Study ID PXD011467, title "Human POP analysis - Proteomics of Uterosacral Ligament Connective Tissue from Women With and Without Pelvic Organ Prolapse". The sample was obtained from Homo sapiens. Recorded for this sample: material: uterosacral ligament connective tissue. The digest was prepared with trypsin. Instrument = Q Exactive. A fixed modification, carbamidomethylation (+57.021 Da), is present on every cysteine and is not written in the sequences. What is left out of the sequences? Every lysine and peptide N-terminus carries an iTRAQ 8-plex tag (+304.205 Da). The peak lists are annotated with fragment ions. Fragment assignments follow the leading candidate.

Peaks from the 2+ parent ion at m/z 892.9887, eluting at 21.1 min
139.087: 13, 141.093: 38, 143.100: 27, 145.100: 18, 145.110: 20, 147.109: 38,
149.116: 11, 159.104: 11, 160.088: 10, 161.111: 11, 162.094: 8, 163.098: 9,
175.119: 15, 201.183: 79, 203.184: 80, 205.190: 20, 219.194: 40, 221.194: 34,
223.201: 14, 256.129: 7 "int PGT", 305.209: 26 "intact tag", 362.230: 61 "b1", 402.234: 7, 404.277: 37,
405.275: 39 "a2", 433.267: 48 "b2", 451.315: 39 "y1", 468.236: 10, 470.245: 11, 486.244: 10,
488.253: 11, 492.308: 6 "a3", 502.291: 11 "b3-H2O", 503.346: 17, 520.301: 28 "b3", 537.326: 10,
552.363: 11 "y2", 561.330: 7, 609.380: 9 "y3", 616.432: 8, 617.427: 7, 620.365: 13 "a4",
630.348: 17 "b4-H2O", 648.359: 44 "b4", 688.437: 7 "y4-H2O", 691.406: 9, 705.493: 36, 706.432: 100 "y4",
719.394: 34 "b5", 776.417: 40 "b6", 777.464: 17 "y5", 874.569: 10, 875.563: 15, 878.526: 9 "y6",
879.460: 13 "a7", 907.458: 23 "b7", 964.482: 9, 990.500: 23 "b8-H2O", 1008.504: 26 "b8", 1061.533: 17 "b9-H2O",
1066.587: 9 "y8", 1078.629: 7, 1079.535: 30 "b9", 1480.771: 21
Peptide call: GASQAGMTAPGTK (very strong, 99%)
Modifications: only the fixed ones; Monoisotopic mass: 1783.9712 Da; Matched intensity: 49%; Bonds covered: 12 of 12; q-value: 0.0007; Precursor neutral mass: 1783.963 Da; Order not shown by the fragments: none